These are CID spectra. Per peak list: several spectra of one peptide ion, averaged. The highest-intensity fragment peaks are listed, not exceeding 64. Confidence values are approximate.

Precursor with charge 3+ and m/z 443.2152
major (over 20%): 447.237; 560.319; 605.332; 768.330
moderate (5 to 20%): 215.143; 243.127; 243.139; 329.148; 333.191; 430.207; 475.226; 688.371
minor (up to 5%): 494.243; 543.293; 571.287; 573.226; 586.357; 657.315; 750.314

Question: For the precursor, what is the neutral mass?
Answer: A neutral mass of 1326.624 Da follows from (m/z − 1.00728) × 3.

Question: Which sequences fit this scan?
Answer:
#1 IEYSM(+15.99)QLNASR [99%]

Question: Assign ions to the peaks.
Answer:
215.143,a2
243.139,b2
333.191,y3
430.207,y4-NH3
447.237,y4
475.226,b4-H2O
543.293,y5-NH3
560.319,y5
688.371,y6
750.314,b6-H2O
768.330,b6

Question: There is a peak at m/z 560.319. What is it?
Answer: The ion y5 accounts for m/z 560.319: the last 5 residues (LNASR), charge 1+.